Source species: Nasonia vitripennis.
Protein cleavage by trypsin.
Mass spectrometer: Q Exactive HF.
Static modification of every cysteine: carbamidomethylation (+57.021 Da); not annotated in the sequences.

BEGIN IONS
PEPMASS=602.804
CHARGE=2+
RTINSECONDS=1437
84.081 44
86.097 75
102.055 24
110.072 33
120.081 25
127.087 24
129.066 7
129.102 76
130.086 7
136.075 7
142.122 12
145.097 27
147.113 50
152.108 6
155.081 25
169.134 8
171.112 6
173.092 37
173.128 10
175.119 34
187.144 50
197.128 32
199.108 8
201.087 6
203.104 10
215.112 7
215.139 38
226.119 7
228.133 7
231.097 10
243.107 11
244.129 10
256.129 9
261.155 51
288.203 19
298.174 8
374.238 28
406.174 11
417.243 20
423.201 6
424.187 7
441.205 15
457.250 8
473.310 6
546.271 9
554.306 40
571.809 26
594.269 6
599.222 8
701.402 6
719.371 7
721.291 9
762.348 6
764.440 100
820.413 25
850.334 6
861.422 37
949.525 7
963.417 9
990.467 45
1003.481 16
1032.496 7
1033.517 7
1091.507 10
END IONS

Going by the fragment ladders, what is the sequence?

Precursor record: m/z 602.804 | charge 2+ | neutral mass 1203.593 Da.

y series, reading in from the C-terminus, initial value water plus a proton (19.018):
y1 147.113: +128.095 = K
y2 261.155: +114.042 = N
y3 374.238: +113.083 = L/I
y4 473.310: +99.072 = V
y6 701.402: +228.092 = a gap that fits D + L/I, or E + V, or M + P, or N + N (order open)
y7 861.422: +160.020 = C(+57.02)
y8 990.467: +129.045 = E
y9 1091.507: +101.040 = T
From the final y ion to the whole peptide (MH+): 113.09 = L/I

From these steps alone: LTEC[gap 228.092]VLNK. L stands for leucine or isoleucine, which have the same mass.

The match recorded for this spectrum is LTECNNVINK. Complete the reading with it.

NN accounts for the 228.092 gap (calc. 228.086).
Whole peptide: calculated 1203.592 Da, measured 1203.593.

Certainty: very high
Assigned peaks: y(1) 147.11, y(2) 261.16, y(3) 374.24, y(4) 473.31, y(6) 701.40, y(7) 861.42, y(8) 990.47, y(9) 1091.51, b(2) 215.14, y(1)-H2O 129.10, y(1)-NH3 130.09, y(2)-NH3 244.13, b(2)-H2O 197.13, a(2) 187.14, immonium K-NH3 84.08, immonium L/I 86.10, immonium E 102.06